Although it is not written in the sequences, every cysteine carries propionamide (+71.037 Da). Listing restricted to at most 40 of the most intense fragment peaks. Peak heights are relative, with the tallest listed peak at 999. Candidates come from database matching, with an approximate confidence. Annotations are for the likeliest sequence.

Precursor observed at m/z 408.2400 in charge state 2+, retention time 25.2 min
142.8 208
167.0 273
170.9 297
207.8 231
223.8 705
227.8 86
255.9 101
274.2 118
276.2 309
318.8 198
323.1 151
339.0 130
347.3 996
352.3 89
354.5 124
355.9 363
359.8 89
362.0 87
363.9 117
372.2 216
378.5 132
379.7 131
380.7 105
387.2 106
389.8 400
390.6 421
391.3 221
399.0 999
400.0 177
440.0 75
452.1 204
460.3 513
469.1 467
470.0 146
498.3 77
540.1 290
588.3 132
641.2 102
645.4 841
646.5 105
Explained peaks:
ion	m/z
y2	276.2
y3	347.3
y4	460.3
y5	588.3
y6	645.4
b4	355.9
b5	469.1
b6	540.1
b7	641.2
parent-H2O++	399.0
b5 13C	470.0
y6 13C	646.5
Peptide call: GLGQIATR, probability 0.99
Chemical formula: C34H62N12O11; Matched intensity: 50%; Bond coverage: 6 of 7; From protein: Hydroxylamine reductase (hcp, A0ABQ0E562); Location: 44-51; Protein's organism: Desulfovibrio falkowii; Measured neutral mass: 814.465 Da; Stretches of unproven order: G1-L2

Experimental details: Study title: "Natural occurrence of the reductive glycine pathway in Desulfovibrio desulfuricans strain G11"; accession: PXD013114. Derived from Desulfovibrio falkowii. Cell pellets sonicated; 10 µg protein on C18 Empore stage-tip, DTT reduction, alkylation, on-tip trypsin digestion; nanoLC (Magic C18AQ) with LTQ-Orbitrap XL, label-free. Digestion: trypsin. Fragmentation mode: CID. MS2 resolution: low (0.5 m/z tolerance).